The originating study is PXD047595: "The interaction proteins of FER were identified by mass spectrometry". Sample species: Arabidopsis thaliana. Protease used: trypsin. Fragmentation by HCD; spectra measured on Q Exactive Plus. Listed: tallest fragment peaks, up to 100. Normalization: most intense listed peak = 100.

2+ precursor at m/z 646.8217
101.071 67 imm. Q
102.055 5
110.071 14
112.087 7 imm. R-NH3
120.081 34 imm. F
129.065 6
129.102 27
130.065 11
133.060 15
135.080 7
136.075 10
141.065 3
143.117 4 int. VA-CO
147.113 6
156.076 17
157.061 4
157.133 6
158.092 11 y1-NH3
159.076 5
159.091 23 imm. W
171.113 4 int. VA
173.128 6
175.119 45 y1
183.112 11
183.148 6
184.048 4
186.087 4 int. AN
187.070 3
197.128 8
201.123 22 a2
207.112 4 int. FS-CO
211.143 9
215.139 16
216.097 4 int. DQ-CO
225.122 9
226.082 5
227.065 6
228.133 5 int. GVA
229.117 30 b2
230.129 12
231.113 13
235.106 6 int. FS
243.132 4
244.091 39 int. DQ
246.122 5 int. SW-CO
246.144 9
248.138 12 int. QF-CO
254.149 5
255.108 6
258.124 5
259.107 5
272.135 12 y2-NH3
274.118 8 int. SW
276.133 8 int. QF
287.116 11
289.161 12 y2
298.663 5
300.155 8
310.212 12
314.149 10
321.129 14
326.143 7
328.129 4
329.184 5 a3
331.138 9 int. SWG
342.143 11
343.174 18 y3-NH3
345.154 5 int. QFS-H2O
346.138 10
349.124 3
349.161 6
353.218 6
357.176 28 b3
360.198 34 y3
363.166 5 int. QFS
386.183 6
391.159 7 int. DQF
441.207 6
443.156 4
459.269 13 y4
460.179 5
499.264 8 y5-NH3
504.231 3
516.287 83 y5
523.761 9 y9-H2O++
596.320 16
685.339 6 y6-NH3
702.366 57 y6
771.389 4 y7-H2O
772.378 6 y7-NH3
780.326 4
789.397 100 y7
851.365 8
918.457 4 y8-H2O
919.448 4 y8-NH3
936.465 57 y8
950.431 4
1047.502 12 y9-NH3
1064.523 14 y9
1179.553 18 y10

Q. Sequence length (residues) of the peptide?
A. The peptide has 11 residues.

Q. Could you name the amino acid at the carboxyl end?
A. Arginine (R).

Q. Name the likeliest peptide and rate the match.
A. IDQFSWGVANR - 0.99